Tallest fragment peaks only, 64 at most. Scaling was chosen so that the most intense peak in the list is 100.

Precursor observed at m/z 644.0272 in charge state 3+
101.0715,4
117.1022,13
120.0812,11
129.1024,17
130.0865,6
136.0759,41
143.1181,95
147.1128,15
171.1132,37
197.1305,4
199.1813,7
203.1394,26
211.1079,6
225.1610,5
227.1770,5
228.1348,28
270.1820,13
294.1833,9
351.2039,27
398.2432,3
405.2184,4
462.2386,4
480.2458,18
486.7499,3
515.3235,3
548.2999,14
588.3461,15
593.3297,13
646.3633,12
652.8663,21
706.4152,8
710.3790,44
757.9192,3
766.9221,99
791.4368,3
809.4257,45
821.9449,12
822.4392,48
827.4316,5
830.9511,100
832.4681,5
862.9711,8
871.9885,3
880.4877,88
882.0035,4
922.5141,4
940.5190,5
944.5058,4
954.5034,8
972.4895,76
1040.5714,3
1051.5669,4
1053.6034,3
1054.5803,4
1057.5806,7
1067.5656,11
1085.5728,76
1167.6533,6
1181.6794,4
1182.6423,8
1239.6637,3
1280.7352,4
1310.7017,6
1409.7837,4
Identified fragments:
- 147.11: y(1)
- 294.18: y(2)
- 351.20: y(3)
- 480.25: y(4)
- 593.33: y(5)
- 706.42: y(6)
- 588.35: y(10)++
- 652.87: y(11)++
- 710.38: y(12)++
- 766.92: y(13)++
- 830.95: y(14)++
- 880.49: y(15)++
- 171.11: b(2)
- 270.18: b(3)
- 398.24: b(4)
- 129.10: y(1)-H2O
- 130.09: y(1)-NH3
- 462.24: y(4)-H2O
- 757.92: y(13)-H2O++
- 821.94: y(14)-H2O++
- 822.44: y(14)-NH3++
- 143.12: a(2)
- 199.18: internal LI-CO
- 227.18: internal LI
- 228.13: internal VQ
- 101.07: imm Q
- 120.08: imm F
Interpretation: GIVQLDEARELIIEGFK - 0.99
PTMs: none | Molecular formula: C87H144N22O27 | Calculated monoisotopic mass: 1929.0571 Da | Explained intensity: 63% | Taxon: Methanococcus maripaludis | Measured neutral mass: 1929.060 Da

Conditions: The study covers Nitratidesulfovibrio vulgaris str. Hildenborough and Methanococcus maripaludis S2. Experimental condition: treatment: monoculture; material: whole cells; medium: CCMA medium, anaerobic, 37 °C; time: stationary phase. Proteolytic enzyme: trypsin. For these measurements the instrument was Orbitrap Exploris 480 and fragmentation was done by HCD.